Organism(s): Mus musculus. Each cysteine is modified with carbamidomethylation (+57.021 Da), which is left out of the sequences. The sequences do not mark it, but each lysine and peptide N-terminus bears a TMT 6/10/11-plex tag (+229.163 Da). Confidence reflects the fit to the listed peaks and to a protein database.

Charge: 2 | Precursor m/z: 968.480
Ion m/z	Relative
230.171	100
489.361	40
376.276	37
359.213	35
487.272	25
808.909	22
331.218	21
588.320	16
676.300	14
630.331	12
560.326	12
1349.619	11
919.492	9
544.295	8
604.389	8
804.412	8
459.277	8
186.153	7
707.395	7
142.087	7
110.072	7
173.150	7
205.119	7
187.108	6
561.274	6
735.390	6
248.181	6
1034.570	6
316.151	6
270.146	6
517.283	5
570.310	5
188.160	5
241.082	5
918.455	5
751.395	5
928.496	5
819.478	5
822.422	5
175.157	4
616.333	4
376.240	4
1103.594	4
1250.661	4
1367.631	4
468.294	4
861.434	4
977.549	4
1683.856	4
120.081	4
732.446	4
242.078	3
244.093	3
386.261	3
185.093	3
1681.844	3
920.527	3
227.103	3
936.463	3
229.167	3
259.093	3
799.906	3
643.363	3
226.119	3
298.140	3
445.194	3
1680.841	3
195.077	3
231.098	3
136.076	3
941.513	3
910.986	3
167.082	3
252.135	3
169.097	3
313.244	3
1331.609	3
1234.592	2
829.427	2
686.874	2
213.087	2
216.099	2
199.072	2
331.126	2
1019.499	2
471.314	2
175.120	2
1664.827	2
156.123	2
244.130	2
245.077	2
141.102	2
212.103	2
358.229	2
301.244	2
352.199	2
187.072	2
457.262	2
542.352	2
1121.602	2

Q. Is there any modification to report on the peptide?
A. Yes. Present: phosphorylation on S5.

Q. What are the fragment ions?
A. whole tag at 230.17; y2 at 489.36; y1 at 376.28; b1 at 359.21; b2 at 487.27; a1 at 331.22; b3 at 588.32; a3 at 560.33; b11-H3PO4 at 1349.62; parent-H3PO4++ at 919.49; y3 at 604.39; b5-H3PO4 at 804.41; a2 at 459.28; a4 at 707.40; b4 at 735.39; y8 at 1034.57; b3-H2O at 570.31; b7-H3PO4 at 918.46; y5 at 819.48; y9-H3PO4 at 1103.59; y10-H3PO4 at 1250.66; b6-H3PO4 at 861.43; y7 at 977.55; immonium F at 120.08; y4 at 732.45; int QD at 244.09; y6 at 920.53; y10-NH3 at 1331.61; b10-H3PO4 at 1234.59; int SQ at 216.10; int SQD at 331.13; b8-H3PO4 at 1019.50

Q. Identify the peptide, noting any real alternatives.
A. EQTFS(ph)GGTSQDIK 98%

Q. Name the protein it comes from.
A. Thyroid hormone receptor-associated protein 3 (Thrap3, Q569Z6), residues 203 to 215.

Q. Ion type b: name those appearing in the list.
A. b1, b2, b3 and b4.

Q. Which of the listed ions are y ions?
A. y1, y2, y3, y4, y5, y6, y7 and y8.

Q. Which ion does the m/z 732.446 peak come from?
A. At m/z 732.446: y4, corresponding to the last 4 residues (QDIK), charge 1+.